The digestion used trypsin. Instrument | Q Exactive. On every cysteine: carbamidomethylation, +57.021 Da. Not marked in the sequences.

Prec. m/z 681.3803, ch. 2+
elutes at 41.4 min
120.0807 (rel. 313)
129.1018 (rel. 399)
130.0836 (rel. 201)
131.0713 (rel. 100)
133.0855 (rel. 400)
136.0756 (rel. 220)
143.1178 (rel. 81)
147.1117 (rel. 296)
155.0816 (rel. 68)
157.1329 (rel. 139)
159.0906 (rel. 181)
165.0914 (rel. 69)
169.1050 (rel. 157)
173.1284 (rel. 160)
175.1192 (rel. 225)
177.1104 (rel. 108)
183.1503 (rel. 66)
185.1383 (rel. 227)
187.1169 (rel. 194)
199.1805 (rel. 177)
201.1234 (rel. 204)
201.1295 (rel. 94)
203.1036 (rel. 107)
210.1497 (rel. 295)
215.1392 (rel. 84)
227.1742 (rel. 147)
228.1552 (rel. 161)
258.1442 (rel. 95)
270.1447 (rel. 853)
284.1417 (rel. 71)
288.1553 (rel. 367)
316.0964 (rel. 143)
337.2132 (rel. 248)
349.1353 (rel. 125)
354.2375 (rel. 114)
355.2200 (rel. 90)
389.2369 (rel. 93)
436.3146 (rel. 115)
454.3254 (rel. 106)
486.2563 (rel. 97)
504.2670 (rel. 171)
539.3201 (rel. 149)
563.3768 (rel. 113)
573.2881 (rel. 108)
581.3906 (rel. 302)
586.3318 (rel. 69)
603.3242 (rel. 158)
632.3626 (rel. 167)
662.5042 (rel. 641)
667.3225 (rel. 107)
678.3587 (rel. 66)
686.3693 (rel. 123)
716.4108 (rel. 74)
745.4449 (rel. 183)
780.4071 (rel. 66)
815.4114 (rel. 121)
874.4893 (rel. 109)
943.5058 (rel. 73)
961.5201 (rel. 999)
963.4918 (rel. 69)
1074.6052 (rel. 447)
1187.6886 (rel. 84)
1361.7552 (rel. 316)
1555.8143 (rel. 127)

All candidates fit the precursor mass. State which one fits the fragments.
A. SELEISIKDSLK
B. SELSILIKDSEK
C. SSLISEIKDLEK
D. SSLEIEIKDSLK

C, SSLISEIKDLEK. b and y ions with a match: 1 for A, 1 for B, 10 for C and 4 for D.

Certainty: almost certain, 99%
Assigned peaks: y1-H2O at 129.1018, y1 at 147.1117, y2-H2O at 258.1442, b3-H2O at 270.1447, b3 at 288.1553, y3 at 389.2369, y4-H2O at 486.2563, y4 at 504.2670, y5 at 632.3626, y6 at 745.4449, y7 at 874.4893, y8-H2O at 943.5058, y8 at 961.5201, y9 at 1074.6052, y10 at 1187.6886, parent at 1361.7552